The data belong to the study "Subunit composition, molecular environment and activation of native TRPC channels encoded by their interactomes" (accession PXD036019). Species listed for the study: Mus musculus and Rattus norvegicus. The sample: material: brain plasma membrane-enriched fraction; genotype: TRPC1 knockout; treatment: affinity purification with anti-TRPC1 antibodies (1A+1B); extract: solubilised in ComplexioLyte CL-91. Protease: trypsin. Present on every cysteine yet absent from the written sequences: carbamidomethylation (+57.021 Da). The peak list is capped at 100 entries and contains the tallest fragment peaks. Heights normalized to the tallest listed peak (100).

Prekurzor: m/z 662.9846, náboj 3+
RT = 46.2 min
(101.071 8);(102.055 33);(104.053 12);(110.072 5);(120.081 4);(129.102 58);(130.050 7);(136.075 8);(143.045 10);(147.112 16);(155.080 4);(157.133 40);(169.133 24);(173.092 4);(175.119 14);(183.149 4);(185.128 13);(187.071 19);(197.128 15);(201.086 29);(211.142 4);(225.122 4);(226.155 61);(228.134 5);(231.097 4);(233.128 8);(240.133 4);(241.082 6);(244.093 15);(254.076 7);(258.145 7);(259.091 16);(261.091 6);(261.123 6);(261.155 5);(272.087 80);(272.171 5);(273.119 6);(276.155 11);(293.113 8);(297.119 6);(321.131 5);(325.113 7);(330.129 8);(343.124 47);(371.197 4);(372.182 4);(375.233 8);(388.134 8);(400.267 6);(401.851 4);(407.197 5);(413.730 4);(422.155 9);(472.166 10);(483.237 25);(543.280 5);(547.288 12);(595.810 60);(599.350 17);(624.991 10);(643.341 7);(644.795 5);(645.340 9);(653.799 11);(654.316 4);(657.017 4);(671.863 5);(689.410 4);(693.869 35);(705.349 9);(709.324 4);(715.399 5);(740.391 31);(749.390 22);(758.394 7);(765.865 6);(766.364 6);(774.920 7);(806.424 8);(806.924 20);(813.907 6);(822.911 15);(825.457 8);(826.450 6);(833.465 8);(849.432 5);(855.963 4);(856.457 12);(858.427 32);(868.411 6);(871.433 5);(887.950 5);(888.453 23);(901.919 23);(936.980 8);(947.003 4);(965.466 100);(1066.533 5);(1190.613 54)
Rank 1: (fo)-GGEAEEPVPKPYSQDLSR [fairly high]
Formula: C85H131N23O32
Calculated mass: 1985.9330 Da
Precursor mass error: -0.5 ppm
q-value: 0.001
Protein match: Protein bassoon (Bsn, O88737)
Protein positions: 671-688
Protein's organism: Mus musculus
Observed mass: 1985.932 Da
Residues the ladder does not order: G1-G2, S13-D15, L16-S17
Peak annotations: imm(Q) at 101.071, imm(E) at 102.055, imm(Y) at 136.075, b2 at 143.045, int(PV-CO) at 169.133, int(EA-CO) at 173.092, y1 at 175.119, int(GE) at 187.071, int(PV) at 197.128, int(EA) at 201.086, int(PK) at 226.155, int(EE-CO) at 231.097, int(PY-CO) at 233.128, int(EE-H2O) at 241.082, a3 at 244.093, b3-H2O at 254.076, int(EE) at 259.091, int(PY) at 261.123, b3 at 272.087, b4-H2O at 325.113, int(EAE) at 330.129, b4 at 343.124, y3 at 375.233, b5 at 472.166, y8++ at 483.237, y9++ at 547.288, y10++ at 595.810, y11++ at 645.340, y12++ at 693.869, y6 at 705.349, y13-H2O++ at 749.390, y13++ at 758.394, y14-H2O++ at 813.907, y14++ at 822.911, y15-H2O++ at 849.432, y15++ at 858.427, y7 at 868.411, y8 at 965.466, y10 at 1190.613